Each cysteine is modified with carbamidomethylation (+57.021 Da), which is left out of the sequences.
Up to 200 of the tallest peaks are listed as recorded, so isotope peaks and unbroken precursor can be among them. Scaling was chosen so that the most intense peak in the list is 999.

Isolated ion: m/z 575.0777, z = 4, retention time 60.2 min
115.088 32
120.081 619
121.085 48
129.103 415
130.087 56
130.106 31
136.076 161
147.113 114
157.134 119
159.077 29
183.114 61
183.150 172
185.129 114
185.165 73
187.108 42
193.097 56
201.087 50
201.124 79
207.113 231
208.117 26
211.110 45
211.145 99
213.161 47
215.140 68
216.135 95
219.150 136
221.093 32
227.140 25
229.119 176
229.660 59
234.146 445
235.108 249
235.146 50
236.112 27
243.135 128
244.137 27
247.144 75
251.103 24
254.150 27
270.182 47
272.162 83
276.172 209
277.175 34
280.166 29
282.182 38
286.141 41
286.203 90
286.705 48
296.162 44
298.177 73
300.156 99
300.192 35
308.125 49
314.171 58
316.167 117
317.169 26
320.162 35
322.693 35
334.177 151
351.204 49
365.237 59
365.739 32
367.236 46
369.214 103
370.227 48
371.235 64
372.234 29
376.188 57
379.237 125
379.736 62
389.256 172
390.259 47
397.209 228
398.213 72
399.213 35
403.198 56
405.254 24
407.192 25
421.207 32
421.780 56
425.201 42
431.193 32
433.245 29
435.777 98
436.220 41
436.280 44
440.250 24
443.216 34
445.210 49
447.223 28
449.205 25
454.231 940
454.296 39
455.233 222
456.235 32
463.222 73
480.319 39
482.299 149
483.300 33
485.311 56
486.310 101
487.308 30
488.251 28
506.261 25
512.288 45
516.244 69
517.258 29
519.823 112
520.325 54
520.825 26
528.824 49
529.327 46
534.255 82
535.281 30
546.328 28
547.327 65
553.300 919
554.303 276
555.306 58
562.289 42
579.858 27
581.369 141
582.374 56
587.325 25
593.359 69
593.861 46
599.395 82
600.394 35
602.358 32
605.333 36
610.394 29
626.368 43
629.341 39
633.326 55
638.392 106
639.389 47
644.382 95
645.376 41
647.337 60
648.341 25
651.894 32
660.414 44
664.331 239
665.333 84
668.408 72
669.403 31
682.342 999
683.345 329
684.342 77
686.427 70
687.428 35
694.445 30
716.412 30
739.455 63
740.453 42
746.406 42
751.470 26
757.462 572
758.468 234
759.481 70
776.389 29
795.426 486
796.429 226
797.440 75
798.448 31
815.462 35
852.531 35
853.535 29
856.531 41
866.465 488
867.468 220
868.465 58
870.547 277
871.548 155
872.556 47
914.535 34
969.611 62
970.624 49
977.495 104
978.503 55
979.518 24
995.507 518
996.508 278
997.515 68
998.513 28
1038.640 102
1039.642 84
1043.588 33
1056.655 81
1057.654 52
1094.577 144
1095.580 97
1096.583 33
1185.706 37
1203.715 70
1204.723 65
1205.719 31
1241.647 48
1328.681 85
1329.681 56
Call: FKIPISALVSFVEALEVGYSK, 99%
Formula: C110H173N23O30; Theoretical neutral mass: 2296.2719 Da; Bond coverage: 19 of 20; Source protein: Dual specificity calcium/calmodulin-dependent 3',5'-cyclic nucleotide phosphodiesterase 1C (PDE1C, Q14123); Residues: 202-222; Organism: Homo sapiens; Residues whose order the peaks leave open: F1-K2
Labelled peaks:
mz,ion
120.081,immonium F
121.085,immonium F isotope
129.103,y1-H2O
130.087,y1-NH3
130.106,y1-H2O isotope
136.076,immonium Y
147.113,y1
157.134,internal AL-CO
159.077,internal SA
183.114,internal IS-H2O
183.150,internal IP-CO
185.129,internal AL
185.165,internal LV-CO
187.108,internal VS
193.097,internal GY-CO
201.087,internal EA
201.124,internal IS
207.113,internal SF-CO
208.117,internal SF-CO isotope
211.110,internal VE-H2O
211.145,internal IP
213.161,internal LV
215.140,internal LE-CO
216.135,y2-H2O
219.150,internal FV-CO
221.093,internal GY
229.119,internal VE
234.146,y2
235.108,internal SF
235.146,b4-NH3++
236.112,internal SF isotope
243.135,internal LE
244.137,internal LE isotope
247.144,internal FV
251.103,internal YS
254.150,internal ISA-H2O
272.162,internal ISA
276.172,b2
277.175,b2 isotope
280.166,internal PIS-H2O
282.182,internal LVS-H2O
286.141,internal EVG
296.162,internal EAL-H2O
298.177,internal PIS
300.156,internal VEA
300.192,internal LVS
308.125,internal GYS
314.171,internal EAL
316.167,internal VSF-H2O
317.169,internal VSF-H2O isotope
320.162,internal VGY
334.177,internal VSF
369.214,internal PISA
370.227,b7-H2O++
376.188,internal FVE
379.237,b7++
379.736,b7++ isotope
389.256,b3
390.259,b3 isotope
397.209,y3
398.213,y3 isotope
399.213,y3 2nd isotope
407.192,internal VGYS
433.245,internal VSFV
435.777,b8++
436.220,y4-H2O
436.280,b8++ isotope
443.216,internal EALE
447.223,internal FVEA
449.205,internal EVGY
454.231,y4
455.233,y4 isotope
456.235,y4 2nd isotope
463.222,internal SFVE
482.299,internal PISAL
483.300,internal PISAL isotope
485.311,b9++
486.310,b4
519.823,b10-H2O++
520.325,b10-H2O++ isotope
520.825,b10-H2O++ 2nd isotope
528.824,b10++
529.327,b10++ isotope
553.300,y5
554.303,y5 isotope
555.306,y5 2nd isotope
581.369,internal PISALV
582.374,internal PISALV isotope
593.359,b11-H2O++
593.861,b11-H2O++ isotope
599.395,b5
600.394,b5 isotope
602.358,b11++
651.894,b12++
664.331,y6-H2O
665.333,y6-H2O isotope
682.342,y6
683.345,y6 isotope
684.342,y6 2nd isotope
686.427,b6
687.428,b6 isotope
716.412,b13++
739.455,b7-H2O
740.453,b7-H2O isotope
757.462,b7
758.468,b7 isotope
795.426,y7
796.429,y7 isotope
852.531,b8-H2O
853.535,b8-H2O isotope
866.465,y8
867.468,y8 isotope
868.465,y8 2nd isotope
870.547,b8
871.548,b8 isotope
872.556,b8 2nd isotope
969.611,b9
977.495,y9-H2O
978.503,y9-H2O isotope
995.507,y9
996.508,y9 isotope
997.515,y9 2nd isotope
998.513,y9 3rd isotope
1038.640,b10-H2O
1039.642,b10-H2O isotope
1056.655,b10
1057.654,b10 isotope
1094.577,y10
1095.580,y10 isotope
1096.583,y10 2nd isotope
1185.706,b11-H2O
1203.715,b11
1204.723,b11 isotope
1205.719,b11 2nd isotope
1241.647,y11
1328.681,y12
1329.681,y12 isotope

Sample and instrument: Biological source: Homo sapiens. Enzyme: trypsin. Fragmentation was carried out by HCD.